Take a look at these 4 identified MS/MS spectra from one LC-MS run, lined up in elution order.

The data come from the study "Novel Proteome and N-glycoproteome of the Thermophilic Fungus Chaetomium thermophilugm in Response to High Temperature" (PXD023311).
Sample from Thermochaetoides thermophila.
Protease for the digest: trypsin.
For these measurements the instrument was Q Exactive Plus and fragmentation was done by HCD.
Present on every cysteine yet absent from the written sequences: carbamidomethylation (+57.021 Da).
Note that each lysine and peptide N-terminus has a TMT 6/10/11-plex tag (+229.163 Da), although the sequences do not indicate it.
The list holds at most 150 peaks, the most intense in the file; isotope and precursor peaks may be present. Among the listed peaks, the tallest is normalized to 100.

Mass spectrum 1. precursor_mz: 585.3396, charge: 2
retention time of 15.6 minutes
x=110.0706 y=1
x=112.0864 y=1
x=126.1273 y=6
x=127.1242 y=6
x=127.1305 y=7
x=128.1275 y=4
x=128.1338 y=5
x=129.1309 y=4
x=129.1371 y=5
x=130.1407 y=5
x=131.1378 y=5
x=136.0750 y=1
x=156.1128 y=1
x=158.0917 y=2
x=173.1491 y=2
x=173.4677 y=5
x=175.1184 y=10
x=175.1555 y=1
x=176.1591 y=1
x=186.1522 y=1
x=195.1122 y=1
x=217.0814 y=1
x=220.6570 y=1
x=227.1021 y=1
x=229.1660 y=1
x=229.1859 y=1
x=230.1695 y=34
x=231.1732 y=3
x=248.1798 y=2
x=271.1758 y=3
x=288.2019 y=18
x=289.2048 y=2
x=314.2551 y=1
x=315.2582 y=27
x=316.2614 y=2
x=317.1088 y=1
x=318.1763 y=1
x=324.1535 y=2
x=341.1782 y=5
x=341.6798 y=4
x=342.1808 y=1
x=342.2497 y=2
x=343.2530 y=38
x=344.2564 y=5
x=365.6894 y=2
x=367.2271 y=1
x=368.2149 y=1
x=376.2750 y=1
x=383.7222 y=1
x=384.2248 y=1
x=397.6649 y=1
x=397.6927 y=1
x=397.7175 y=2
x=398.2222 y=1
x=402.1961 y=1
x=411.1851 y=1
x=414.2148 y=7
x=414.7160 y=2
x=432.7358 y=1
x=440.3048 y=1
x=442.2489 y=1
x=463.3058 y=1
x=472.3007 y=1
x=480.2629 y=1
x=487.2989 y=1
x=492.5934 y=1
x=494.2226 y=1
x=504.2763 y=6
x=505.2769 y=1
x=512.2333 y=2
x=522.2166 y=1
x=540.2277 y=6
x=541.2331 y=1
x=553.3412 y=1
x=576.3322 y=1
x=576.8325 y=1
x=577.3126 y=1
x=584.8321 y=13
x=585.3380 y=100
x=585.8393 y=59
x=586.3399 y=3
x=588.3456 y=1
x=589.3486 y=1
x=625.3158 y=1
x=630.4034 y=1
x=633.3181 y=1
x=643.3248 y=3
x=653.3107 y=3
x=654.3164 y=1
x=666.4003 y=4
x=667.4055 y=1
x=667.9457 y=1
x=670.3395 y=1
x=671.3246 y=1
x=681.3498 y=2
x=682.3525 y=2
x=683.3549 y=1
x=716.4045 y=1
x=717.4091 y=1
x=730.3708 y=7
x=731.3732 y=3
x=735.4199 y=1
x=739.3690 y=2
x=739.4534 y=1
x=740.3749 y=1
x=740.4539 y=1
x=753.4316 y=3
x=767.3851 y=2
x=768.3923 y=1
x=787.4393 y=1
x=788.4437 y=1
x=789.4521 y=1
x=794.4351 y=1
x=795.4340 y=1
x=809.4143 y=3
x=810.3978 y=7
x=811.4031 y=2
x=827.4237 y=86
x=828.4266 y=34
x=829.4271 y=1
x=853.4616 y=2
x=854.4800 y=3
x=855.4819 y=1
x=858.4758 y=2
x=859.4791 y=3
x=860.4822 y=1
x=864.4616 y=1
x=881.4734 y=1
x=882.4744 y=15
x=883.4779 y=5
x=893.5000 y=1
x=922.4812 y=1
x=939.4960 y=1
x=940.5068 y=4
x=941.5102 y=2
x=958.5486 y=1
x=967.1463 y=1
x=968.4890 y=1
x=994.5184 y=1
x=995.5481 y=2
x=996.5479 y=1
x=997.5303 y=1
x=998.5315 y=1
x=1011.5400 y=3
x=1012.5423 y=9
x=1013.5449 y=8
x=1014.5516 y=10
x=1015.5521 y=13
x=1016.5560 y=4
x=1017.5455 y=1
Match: IPPESEIR 99%
Mods: only the fixed ones
Formula: C49[13C]4H89N12[15N]O16
Calculated monoisotopic mass: 1168.6655 Da
Share of listed intensity explained: 77%
Taxon: Chaetomium thermophilum
Order taken from the database: none
Peak assignments: 585.3380 [prec++]; 827.4237 [y7]; 585.8393 [prec++ M+1]; 343.2530 [b1]; 828.4266 [y7 M+1]; 230.1695 [intact tag]; 315.2582 [a1]; 288.2019 [y2]; 882.4744 [b6]; 175.1184 [y1]; 730.3708 [y6]; 127.1305 [reporter]; 414.2148 [y7++]; 810.3978 [y7-NH3]; 540.2277 [internal PPESE]; 127.1242 [reporter]; 504.2763 [y4]; 126.1273 [reporter]; 129.1371 [reporter]; 130.1407 [reporter]; 128.1338 [reporter]; 131.1378 [reporter]; 883.4779 [b6 M+1]; 344.2564 [b1 M+1]; 129.1309 [reporter]; 666.4003 [b4]; 128.1275 [reporter]; 854.4800 [a6]; 731.3732 [y6 M+1]; 809.4143 [y7-H2O]; 231.1732 [intact tag M+1]; 586.3399 [prec++ M+2]; 271.1758 [y2-NH3]; 753.4316 [b5]; 653.3107 [internal PPESEI]; 316.2614 [a1 M+1]; 414.7160 [y7++ M+1]; 811.4031 [y7-NH3 M+1]; 158.0917 [y1-NH3]; 324.1535 [internal PPE]; 365.6894 [y6++]; 289.2048 [y2 M+1]; 411.1851 [internal PPES]; 855.4819 [a6 M+1]; 633.3181 [y5]; 505.2769 [y4 M+1]; 576.3322 [prec-H2O++]; 440.3048 [b2]; 735.4199 [b5-H2O]; 829.4271 [y7 M+2]; 864.4616 [b6-H2O]; 217.0814 [internal ES]; 541.2331 [internal PPESE M+1]; 667.4055 [b4 M+1]; 654.3164 [internal PPESEI M+1]; 112.0864 [imm. R-NH3]; 576.8325 [prec-H2O++ M+1]; 227.1021 [internal PE]; 195.1122 [internal PP]

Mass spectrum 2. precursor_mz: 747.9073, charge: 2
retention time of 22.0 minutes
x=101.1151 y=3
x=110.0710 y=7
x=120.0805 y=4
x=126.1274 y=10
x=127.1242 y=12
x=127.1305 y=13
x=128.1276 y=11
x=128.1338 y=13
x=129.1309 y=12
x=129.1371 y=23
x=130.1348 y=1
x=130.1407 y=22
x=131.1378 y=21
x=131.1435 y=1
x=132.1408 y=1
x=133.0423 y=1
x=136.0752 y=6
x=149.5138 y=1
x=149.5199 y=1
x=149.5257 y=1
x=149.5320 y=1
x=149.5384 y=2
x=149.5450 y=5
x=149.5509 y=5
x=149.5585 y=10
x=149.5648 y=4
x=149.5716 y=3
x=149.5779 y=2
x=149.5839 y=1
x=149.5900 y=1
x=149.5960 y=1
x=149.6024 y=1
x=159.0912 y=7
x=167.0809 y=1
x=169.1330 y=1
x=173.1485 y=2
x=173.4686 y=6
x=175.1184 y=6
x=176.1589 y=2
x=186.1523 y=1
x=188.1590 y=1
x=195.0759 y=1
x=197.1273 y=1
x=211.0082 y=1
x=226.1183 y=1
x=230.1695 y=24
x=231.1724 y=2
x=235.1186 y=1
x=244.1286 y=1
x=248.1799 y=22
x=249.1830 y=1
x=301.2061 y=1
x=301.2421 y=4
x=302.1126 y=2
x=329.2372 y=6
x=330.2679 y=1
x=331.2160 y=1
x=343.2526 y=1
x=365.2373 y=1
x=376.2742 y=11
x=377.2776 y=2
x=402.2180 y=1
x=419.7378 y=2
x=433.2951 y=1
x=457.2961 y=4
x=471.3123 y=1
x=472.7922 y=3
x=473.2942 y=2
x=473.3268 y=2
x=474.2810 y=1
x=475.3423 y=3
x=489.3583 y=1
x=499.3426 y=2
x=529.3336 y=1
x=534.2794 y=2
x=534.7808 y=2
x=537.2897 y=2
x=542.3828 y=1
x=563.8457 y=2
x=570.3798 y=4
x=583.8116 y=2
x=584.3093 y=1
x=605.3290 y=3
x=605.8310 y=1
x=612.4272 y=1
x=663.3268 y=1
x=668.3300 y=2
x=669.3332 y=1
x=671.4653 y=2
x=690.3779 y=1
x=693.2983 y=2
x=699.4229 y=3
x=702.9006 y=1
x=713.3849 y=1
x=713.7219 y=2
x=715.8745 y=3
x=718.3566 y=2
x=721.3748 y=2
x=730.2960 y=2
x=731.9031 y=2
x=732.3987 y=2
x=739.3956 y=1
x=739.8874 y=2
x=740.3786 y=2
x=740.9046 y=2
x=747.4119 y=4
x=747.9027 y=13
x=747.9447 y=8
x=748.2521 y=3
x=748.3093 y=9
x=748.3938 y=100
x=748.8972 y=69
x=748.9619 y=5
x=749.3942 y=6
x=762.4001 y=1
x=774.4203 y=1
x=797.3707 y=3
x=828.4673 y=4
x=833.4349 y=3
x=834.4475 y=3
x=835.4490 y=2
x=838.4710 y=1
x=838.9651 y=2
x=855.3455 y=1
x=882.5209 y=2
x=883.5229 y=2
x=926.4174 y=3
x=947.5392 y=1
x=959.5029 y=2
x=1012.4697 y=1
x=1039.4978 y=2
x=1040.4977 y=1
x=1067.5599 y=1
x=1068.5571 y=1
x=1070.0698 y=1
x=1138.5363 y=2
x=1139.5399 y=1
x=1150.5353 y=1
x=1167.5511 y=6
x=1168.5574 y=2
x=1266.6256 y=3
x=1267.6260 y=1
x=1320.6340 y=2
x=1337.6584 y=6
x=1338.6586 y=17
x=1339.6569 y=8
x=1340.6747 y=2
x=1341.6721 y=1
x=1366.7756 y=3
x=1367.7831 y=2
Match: VQLEEMCK 90%
Mods: only the fixed ones
Formula: C58[13C]8H113N13[15N]2O19S2
Calculated monoisotopic mass: 1493.7988 Da
Share of listed intensity explained: 31%
Taxon: Chaetomium thermophilum
Order taken from the database: none
Peak assignments: 230.1695 [intact tag]; 129.1371 [reporter]; 130.1407 [reporter]; 131.1378 [reporter]; 127.1305 [reporter]; 747.9027 [prec++]; 128.1338 [reporter]; 129.1309 [reporter]; 127.1242 [reporter]; 128.1276 [reporter]; 376.2742 [y1]; 126.1274 [reporter]; 329.2372 [b1]; 570.3798 [b3]; 457.2961 [b2]; 301.2421 [a1]; 828.4673 [b5]; 699.4229 [b4]; 377.2776 [y1 M+1]; 959.5029 [b6]; 231.1724 [intact tag M+1]; 542.3828 [a3]; 131.1435 [reporter]; 133.0423 [imm. C(cam)]; 130.1348 [reporter]; 132.1408 [reporter M+1]; 739.3956 [prec-NH3++]

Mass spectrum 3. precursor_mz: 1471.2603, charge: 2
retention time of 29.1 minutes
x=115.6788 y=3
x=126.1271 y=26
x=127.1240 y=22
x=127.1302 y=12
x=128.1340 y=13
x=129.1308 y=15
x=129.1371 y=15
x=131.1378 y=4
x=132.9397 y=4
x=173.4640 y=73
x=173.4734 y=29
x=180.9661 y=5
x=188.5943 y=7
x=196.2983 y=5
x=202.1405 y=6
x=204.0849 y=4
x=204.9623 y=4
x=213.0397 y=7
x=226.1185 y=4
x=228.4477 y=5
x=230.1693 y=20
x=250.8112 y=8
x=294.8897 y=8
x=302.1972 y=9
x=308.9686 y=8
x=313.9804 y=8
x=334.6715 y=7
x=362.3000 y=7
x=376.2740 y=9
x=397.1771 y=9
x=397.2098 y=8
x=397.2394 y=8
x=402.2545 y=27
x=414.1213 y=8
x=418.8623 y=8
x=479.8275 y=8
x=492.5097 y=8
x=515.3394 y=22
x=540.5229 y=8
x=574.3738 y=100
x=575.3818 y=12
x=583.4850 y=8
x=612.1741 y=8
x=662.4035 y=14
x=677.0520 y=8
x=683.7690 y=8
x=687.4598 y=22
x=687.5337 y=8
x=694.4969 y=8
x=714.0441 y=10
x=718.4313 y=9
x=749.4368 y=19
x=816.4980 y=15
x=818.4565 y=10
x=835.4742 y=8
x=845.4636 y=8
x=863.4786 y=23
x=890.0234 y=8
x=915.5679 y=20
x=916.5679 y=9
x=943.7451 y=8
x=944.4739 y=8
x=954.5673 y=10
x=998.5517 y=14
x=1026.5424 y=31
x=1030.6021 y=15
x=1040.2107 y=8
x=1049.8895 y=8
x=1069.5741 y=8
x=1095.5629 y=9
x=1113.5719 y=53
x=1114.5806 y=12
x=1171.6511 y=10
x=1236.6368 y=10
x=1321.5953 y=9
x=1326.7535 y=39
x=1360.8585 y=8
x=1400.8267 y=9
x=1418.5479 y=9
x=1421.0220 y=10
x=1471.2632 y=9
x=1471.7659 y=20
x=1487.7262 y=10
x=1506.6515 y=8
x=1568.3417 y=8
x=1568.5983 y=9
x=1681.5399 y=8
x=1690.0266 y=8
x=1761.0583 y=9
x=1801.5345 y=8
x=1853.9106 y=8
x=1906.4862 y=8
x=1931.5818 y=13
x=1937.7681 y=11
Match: ATIFSNYSPYNQPQADVELPTK 90%
Mods: only the fixed ones
Formula: C128[13C]8H207N29[15N]2O41
Calculated monoisotopic mass: 2940.5275 Da
Share of listed intensity explained: 53%
Taxon: Chaetomium thermophilum
Order taken from the database: A1-T2, P9-N11, P13-A15, P20-T21
Peak assignments: 574.3738 [y3]; 1113.5719 [b8]; 1326.7535 [y10]; 1026.5424 [b7]; 402.2545 [b2]; 126.1271 [reporter]; 863.4786 [b6]; 515.3394 [b3]; 687.4598 [y4]; 127.1240 [reporter]; 915.5679 [y6]; 1471.7659 [prec++ M+1]; 230.1693 [intact tag]; 749.4368 [b5]; 129.1308 [reporter]; 1030.6021 [y7]; 816.4980 [y5]; 129.1371 [reporter]; 662.4035 [b4]; 998.5517 [a7]; 128.1340 [reporter]; 575.3818 [y3 M+1]; 127.1302 [reporter]; 1114.5806 [b8 M+1]; 1487.7262 [b11]; 1095.5629 [b8-H2O]; 916.5679 [y6 M+1]; 376.2740 [y1]; 1471.2632 [prec++]; 845.4636 [b6-H2O]; 226.1185 [internal QP]; 131.1378 [reporter]

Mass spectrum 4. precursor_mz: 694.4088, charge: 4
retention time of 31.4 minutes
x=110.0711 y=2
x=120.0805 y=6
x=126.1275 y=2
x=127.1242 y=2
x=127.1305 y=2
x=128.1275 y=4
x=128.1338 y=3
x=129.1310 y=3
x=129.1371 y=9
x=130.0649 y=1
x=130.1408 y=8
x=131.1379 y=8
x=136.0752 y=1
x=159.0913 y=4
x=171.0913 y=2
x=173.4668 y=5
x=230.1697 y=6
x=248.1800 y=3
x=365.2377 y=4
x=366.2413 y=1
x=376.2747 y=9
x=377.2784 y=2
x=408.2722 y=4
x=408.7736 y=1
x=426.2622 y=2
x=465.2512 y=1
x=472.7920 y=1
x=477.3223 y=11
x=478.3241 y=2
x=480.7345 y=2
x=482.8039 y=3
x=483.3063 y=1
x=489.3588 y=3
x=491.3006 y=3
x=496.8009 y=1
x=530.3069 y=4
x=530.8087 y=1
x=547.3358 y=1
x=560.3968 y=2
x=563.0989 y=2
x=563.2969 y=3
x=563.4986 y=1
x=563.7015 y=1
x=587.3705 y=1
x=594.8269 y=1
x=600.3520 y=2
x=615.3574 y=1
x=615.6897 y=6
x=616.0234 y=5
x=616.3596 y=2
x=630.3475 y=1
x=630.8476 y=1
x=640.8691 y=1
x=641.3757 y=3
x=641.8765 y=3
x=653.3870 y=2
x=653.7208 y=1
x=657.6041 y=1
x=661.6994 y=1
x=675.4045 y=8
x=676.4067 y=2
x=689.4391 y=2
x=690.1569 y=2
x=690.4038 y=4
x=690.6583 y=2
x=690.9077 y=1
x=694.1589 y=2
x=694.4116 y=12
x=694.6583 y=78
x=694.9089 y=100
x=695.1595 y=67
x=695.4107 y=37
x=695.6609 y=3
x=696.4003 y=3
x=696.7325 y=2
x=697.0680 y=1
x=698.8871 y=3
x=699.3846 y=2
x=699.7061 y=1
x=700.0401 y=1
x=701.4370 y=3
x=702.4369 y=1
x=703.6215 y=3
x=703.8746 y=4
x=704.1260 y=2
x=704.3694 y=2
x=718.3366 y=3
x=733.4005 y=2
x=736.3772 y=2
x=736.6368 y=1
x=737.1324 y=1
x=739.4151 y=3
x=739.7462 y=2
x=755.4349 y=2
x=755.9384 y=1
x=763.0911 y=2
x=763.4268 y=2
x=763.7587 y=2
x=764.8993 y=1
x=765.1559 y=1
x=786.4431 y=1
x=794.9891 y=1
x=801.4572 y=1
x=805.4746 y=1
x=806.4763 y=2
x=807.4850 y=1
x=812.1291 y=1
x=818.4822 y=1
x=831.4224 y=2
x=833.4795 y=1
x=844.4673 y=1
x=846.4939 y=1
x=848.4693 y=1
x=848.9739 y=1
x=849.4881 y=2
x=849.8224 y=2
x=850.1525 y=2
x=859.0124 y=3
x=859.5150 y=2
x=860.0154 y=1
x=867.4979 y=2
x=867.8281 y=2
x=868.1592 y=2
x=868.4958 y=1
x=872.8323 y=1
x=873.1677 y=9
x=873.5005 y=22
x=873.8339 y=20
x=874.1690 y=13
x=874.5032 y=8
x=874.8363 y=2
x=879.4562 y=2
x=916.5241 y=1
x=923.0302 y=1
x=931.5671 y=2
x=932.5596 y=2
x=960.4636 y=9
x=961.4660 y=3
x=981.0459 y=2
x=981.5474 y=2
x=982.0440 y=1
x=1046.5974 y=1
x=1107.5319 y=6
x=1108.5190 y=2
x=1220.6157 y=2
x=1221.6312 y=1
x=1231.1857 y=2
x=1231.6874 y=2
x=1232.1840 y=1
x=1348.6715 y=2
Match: LKDEDEALKNLEEAIK 90%
Mods: only the fixed ones
Formula: C112[13C]16H216N24[15N]4O38
Calculated monoisotopic mass: 2773.6249 Da
Share of listed intensity explained: 15%
Taxon: Chaetomium thermophilum
Order taken from the database: L1-D3, L8-N10
Peak assignments: 694.4116 [prec++++]; 376.2747 [y1]; 129.1371 [reporter]; 130.1408 [reporter]; 131.1379 [reporter]; 230.1697 [intact tag]; 408.2722 [b3++]; 690.4038 [prec-NH3++++ M+1]; 530.3069 [b5++]; 128.1275 [reporter]; 129.1310 [reporter]; 128.1338 [reporter]; 489.3588 [y2]; 690.1569 [prec-NH3++++]; 931.5671 [y6]; 127.1242 [reporter]; 560.3968 [y3]; 689.4391 [y4]; 690.6583 [prec-NH3++++ M+2]; 127.1305 [reporter]; 126.1275 [reporter]; 377.2784 [y1 M+1]; 408.7736 [b3++ M+1]; 818.4822 [y5]; 530.8087 [b5++ M+1]; 615.3574 [b10+++]; 472.7920 [b4++]; 594.8269 [b6++]; 801.4572 [y5-NH3]; 630.8476 [b7++ M+1]; 630.3475 [b7++]; 690.9077 [prec-NH3++++ M+3]